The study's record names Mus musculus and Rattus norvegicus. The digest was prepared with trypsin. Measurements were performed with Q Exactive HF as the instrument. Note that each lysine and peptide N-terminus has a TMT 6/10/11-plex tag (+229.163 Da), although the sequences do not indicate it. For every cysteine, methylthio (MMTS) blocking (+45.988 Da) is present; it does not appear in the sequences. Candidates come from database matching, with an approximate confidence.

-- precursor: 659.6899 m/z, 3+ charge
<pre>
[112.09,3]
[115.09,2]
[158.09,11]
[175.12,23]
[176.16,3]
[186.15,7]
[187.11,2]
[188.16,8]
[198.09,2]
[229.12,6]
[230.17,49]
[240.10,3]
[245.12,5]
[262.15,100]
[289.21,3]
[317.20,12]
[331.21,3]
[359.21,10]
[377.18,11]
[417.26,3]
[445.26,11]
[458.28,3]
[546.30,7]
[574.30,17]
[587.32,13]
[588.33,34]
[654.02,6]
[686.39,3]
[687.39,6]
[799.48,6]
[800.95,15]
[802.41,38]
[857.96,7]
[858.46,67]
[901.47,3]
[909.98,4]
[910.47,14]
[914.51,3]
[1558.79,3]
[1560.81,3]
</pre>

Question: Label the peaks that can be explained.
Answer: y1 +R (175.12), y2 +S (262.15), y3 +D (377.18), y8 2+ (588.33), b1 +S (317.20), b2 +Q (445.26), b3 +E (574.30), b4 +L (687.39), b5 +D (802.41), b6 +V (901.47), b10 2+ (800.95), b11 2+ +D (858.46), y1-NH3 (158.09), y2-NH3 (245.12), a1 (289.21), a2 (417.26), a3 (546.30), p-NH3 3+ (654.02), internal-LD (229.12), R-NH3 immonium (112.09), tag ion (230.17)

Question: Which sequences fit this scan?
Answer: SQELDVQVKDDSR
Probability: 99%
Not ruled out: none in contention

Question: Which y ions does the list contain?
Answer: y1, y2, y3 and y8.